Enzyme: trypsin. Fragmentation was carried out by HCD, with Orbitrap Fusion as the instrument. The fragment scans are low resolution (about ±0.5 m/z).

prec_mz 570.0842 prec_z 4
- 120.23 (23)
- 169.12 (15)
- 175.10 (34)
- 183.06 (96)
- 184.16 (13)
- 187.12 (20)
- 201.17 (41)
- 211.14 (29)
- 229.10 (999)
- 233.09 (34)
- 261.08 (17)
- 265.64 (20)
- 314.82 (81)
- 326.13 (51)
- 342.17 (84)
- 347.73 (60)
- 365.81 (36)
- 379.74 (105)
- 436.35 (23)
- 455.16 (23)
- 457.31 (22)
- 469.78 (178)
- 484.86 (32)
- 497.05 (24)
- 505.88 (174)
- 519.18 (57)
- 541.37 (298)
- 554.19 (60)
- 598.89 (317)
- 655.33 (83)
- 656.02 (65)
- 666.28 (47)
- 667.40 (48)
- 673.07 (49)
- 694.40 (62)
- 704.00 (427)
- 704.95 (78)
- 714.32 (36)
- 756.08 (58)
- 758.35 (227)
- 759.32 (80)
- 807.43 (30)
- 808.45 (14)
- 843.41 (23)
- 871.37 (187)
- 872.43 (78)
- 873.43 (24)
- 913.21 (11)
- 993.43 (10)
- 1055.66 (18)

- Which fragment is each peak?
  - 175.10: y1
- 233.09: a2
- 261.08: b2
- 314.82: y5^2
- 379.74: b6^2
- 436.35: b7^2
- 457.31: y8^2
- 469.78: y13^3
- 484.86: b8^2
- 505.88: y9^2
- 541.37: y10^2 or b9^2
- 598.89: y11^2 or b10^2
- 655.33: y12^2
- 704.00: y13^2
- 758.35: b6
- 759.32: b6 M+1
- 871.37: b7
- 872.43: b7 M+1

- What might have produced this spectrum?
  M[Oxidation]LIRVEIPIDAPGIDALLRR
Match confidence: 99%
Other contenders: none

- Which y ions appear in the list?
  y1, y5, y8, y9, y12 and y13.

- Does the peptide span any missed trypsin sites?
  Missed cleavages: 2; C-terminal to R4 and R19.

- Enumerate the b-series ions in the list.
  b2, b6, b7 and b8.

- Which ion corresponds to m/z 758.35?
  The ion b6 accounts for m/z 758.35: the first 6 residues (MLIRVE), charge 1+.